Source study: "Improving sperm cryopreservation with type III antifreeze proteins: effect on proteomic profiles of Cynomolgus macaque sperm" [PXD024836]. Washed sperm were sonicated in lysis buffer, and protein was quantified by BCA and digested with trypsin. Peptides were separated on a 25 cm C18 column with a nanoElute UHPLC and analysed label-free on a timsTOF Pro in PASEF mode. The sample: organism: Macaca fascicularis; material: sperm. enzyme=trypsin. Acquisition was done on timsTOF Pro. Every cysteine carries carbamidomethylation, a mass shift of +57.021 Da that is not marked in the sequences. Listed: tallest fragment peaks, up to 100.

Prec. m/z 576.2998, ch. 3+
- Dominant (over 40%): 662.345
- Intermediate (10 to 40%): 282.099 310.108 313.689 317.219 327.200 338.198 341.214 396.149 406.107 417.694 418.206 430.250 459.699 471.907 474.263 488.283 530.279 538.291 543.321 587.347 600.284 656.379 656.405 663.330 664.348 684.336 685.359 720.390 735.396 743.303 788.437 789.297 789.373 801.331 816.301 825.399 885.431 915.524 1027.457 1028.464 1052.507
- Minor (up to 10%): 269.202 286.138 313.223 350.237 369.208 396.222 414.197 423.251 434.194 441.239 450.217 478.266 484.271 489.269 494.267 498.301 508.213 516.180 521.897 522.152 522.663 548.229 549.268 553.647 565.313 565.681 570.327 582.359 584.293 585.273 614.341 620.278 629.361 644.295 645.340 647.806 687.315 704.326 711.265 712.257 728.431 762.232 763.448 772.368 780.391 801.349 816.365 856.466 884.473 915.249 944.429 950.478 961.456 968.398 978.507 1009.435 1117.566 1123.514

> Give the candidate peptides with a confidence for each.
VFINLLDSYSSGNIGK, probability 99%

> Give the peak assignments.
m/z 317.219: y3+ +IGK
m/z 488.283: y5+ +GN
m/z 662.345: y7+ +SS
m/z 825.399: y8+ +Y
m/z 1027.457: y10+ +DS
m/z 684.336: y13++ +NLL
m/z 474.263: b4+
m/z 587.347: b5+ +L
m/z 1009.435: y10-H2O+
m/z 1123.514: y11-NH3+
m/z 570.327: b5-NH3+
m/z 884.473: b8-H2O+
m/z 341.214: int INL

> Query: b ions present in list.
b4 and b5.